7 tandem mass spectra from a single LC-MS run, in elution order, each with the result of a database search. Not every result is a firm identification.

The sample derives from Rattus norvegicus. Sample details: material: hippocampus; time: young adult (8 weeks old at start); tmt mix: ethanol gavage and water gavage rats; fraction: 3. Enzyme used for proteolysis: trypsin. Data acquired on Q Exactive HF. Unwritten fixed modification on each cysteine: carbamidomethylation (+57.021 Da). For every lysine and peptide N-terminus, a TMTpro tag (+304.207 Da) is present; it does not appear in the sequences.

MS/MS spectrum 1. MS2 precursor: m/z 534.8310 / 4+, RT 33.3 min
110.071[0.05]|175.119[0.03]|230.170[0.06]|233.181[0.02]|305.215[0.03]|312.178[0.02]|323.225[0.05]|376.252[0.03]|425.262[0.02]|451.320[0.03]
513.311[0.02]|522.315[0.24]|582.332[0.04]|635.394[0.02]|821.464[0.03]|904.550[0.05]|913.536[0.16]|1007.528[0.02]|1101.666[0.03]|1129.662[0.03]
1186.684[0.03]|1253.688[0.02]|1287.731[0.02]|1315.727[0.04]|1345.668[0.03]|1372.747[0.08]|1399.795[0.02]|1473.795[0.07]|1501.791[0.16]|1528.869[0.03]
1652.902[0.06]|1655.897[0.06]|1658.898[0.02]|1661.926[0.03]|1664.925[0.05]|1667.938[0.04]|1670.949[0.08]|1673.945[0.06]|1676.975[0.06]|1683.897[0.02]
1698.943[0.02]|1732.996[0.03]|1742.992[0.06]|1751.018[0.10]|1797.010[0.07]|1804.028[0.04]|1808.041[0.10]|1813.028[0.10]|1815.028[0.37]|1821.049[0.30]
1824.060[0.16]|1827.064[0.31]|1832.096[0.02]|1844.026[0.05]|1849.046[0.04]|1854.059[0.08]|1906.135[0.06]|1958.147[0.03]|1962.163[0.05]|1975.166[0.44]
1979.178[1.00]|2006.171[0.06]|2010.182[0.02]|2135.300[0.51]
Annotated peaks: 451.320: y1 +K, 1399.795: y6, 1253.688: b5, 425.262: b2-NH3++, 305.215: tag ion
Rank 1: KEEEEKK
Assignment confidence: 90%
Matched intensity: 2%
Neutral mass: 2135.295 Da

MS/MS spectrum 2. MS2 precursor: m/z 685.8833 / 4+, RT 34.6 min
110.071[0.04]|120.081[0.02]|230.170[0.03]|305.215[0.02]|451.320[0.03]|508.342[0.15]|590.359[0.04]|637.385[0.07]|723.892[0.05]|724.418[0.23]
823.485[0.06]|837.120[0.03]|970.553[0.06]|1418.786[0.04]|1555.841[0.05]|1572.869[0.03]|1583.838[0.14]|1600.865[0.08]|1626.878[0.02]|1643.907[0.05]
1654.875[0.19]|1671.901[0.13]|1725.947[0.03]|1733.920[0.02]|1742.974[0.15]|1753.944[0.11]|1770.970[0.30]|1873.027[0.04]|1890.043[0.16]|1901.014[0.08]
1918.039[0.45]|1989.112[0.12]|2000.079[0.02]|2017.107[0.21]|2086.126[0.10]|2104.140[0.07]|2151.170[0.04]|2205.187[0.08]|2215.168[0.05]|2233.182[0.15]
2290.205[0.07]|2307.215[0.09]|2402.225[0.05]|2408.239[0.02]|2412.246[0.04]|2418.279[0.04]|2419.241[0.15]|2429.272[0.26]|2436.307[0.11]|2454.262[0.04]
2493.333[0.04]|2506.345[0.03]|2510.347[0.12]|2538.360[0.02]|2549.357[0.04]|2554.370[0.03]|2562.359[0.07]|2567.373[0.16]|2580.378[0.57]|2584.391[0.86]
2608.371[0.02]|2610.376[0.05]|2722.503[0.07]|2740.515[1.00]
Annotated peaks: 451.320: y1 +K, 508.342: y2 +G, 637.385: y3 +E, 724.418: y4 +S, 823.485: y5 +V, 970.553: y6 +F, 2151.170: y17, 590.359: b2 +ER, 1600.865: b11, 1671.901: b12 +A, 1770.970: b13 +V, 1918.039: b14 +F, 2017.107: b15 +V, 2104.140: b16 +S, 2233.182: b17 +E, 2290.205: b18 +G, 723.892: b10-NH3++, 1583.838: b11-NH3, 1654.875: b12-NH3, 1753.944: b13-NH3, 1901.014: b14-NH3, 2000.079: b15-NH3, 2086.126: b16-H2O, 2215.168: b17-H2O, 1572.869: a11, 1643.907: a12, 1742.974: a13, 1890.043: a14, 1989.112: a15, 2205.187: a17, 2740.515: precursor, 110.071: Imm-H, 120.081: Imm-F, 305.215: tag ion
Rank 1: ERPHEGTRPVHAVFVSEGK
Assignment confidence: 99%
Matched intensity: 59%
Protein's organism: Rattus norvegicus
Neutral mass: 2739.504 Da

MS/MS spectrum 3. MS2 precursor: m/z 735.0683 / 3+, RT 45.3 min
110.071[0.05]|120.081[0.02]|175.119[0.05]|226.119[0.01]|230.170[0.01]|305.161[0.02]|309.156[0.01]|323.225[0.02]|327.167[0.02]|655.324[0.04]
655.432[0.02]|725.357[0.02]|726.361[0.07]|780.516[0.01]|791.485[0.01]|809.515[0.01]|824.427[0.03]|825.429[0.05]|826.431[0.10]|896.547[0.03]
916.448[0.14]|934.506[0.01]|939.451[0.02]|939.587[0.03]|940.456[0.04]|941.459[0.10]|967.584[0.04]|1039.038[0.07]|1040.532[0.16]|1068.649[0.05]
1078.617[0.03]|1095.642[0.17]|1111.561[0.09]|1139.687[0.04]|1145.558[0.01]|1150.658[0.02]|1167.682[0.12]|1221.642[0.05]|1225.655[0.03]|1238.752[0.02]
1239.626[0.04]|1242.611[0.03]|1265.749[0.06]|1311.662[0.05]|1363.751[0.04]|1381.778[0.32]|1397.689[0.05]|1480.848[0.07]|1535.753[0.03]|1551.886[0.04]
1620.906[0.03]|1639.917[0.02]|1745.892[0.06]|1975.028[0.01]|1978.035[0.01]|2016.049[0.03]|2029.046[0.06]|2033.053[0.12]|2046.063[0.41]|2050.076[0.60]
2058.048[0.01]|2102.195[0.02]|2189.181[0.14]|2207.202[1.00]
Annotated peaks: 175.119: y1 +R, 725.357: y7, 824.427: y8 +V, 939.451: y9 +D, 305.161: y2-NH3, 791.485: b4-NH3, 110.071: Imm-H, 120.081: Imm-F
Rank 1: RPLHSAQAVDVASASSFR
Assignment confidence: 60%
Not ruled out: something unlisted (40%)
Neutral mass: 2202.183 Da

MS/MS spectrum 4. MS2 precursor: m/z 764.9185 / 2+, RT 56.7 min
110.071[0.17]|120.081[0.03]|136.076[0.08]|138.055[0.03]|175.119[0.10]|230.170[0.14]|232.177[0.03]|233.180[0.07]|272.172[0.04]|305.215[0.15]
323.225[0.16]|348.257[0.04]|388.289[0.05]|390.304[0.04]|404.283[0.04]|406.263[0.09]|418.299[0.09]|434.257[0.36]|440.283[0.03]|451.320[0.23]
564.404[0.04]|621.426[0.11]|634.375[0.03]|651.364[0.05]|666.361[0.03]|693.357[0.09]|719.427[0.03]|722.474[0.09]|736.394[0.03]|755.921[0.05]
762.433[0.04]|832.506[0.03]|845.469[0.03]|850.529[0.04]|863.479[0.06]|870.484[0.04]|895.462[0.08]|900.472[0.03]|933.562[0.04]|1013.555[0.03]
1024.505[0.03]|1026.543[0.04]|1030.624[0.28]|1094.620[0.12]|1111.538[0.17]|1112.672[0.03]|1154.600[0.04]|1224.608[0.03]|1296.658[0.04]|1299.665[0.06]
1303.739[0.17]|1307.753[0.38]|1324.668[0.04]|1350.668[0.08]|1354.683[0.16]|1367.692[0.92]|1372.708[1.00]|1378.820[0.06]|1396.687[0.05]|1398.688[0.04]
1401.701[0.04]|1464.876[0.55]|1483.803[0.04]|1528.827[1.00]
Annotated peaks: 175.119: y1 +R, 666.361: y5, 895.462: y7 +QT, 1024.505: y8 +E, 1111.538: y9 +S, 418.299: b1 +I, 634.375: b3 +SE, 762.433: b4 +Q, 863.479: b5 +T, 1026.543: b6 +Y, 1154.600: b7 +Q, 845.469: b5-H2O, 390.304: a1, 1528.827: precursor, 136.076: Imm-Y, 305.215: tag ion
Rank 1: ISEQTYQLSR
Assignment confidence: 90%
Matched intensity: 24%
Protein's organism: Rattus norvegicus
Neutral mass: 1527.822 Da

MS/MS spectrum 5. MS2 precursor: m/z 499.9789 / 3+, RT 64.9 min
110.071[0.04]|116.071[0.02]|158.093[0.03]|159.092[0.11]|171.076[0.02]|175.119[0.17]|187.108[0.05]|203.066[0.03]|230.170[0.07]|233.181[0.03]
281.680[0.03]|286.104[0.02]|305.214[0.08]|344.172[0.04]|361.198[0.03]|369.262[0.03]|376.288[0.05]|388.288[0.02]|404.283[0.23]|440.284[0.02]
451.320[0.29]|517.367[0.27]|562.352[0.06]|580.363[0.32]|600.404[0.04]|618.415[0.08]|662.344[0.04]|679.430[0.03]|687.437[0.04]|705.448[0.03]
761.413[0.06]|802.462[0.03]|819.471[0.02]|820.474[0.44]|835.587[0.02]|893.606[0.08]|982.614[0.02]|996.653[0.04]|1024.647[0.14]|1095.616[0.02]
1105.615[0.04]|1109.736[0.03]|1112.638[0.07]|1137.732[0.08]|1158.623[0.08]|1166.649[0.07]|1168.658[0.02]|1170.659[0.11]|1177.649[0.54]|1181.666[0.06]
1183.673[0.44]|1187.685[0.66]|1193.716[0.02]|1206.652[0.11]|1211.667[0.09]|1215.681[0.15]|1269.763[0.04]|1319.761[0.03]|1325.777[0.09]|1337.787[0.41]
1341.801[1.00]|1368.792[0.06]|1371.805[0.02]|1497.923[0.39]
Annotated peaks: 175.119: y1 +R, 361.198: y2 +W, 662.344: y5 +GML, 761.413: y6 +V, 369.262: b1++ +K, 893.606: b3 +VG, 1024.647: b4 +M, 1137.732: b5 +L, 158.093: y1-NH3, 344.172: y2-NH3, 996.653: a4, 1109.736: a5, 1497.923: precursor, 159.092: Imm-W, 305.214: tag ion
Rank 1: KVGMLWR
Assignment confidence: 90%
Matched intensity: 17%
Neutral mass: 1496.915 Da

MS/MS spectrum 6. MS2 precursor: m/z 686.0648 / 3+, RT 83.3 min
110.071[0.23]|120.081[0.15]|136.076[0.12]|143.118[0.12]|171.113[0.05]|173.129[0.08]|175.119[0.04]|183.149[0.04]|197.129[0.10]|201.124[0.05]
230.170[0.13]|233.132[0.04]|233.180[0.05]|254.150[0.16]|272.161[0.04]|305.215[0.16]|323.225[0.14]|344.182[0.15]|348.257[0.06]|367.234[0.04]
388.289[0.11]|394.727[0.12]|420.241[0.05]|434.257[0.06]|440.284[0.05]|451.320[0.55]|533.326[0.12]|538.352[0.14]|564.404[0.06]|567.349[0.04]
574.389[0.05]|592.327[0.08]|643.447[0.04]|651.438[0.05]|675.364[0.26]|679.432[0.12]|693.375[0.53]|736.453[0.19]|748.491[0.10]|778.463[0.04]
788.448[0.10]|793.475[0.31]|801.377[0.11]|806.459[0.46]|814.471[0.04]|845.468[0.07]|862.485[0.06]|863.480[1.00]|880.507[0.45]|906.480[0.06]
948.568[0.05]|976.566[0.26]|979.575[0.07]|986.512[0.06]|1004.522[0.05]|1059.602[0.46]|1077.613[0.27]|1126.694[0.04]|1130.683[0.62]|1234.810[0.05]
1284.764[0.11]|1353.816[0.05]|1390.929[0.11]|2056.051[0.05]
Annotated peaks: 451.320: y1 +K, 679.432: y3 +ID, 736.453: y4 +G, 793.475: y5 +G, 880.507: y6 +S, 979.575: y7 +V, 434.257: b1 +E, 592.327: b3 +GT, 693.375: b4 +T, 806.459: b5 +L, 863.480: b6 +G, 976.566: b7 +L, 1077.613: b8 +T, 675.364: b4-H2O, 788.448: b5-H2O, 845.468: b6-H2O, 1059.602: b8-H2O, 778.463: a5, 948.568: a7, 143.118: internal LG-CO, 171.113: internal LG, 173.129: internal TV-CO, 201.124: internal TV, 254.150: internal TLG-H2O, 272.161: internal TLG, 305.215: tag ion
Rank 1: EGTTLGLTVSGGIDK
Assignment confidence: 99%
Matched intensity: 62%
Protein's organism: Rattus norvegicus
Neutral mass: 2055.173 Da

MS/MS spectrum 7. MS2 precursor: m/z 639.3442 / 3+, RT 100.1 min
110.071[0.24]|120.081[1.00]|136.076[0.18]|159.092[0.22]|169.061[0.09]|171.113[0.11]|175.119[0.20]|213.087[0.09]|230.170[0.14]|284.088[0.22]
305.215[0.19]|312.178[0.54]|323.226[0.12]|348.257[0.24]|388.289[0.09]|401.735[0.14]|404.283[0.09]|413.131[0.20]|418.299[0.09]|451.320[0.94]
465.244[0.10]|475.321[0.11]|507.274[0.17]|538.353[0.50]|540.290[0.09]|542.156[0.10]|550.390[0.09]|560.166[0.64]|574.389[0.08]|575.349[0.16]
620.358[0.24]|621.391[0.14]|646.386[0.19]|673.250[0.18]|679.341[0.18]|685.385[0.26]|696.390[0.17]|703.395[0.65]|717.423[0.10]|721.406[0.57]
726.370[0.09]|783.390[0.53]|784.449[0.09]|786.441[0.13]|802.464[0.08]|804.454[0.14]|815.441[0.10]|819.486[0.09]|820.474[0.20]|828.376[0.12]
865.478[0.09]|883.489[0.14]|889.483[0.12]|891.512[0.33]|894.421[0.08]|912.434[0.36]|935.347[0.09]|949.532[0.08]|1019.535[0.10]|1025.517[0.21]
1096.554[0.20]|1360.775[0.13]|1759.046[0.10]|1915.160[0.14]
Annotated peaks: 175.119: y1 +R, 312.178: y2 +H, 540.290: y4 +LD, 726.370: y5 +W, 783.390: y6 +G, 912.434: y7 +E, 1025.517: y8 +L, 1096.554: y9 +A, 507.274: b2 +DS, 620.358: b3 +L, 721.406: b4 +T, 820.474: b5 +V, 891.512: b6 +A, 894.421: y7-H2O, 703.395: b4-H2O, 802.464: b5-H2O, 110.071: Imm-H, 159.092: Imm-W, 305.215: tag ion
Rank 1: DSLTVALEGWLDHR
Assignment confidence: 99%
Matched intensity: 38%
Protein's organism: Rattus norvegicus
Neutral mass: 1915.011 Da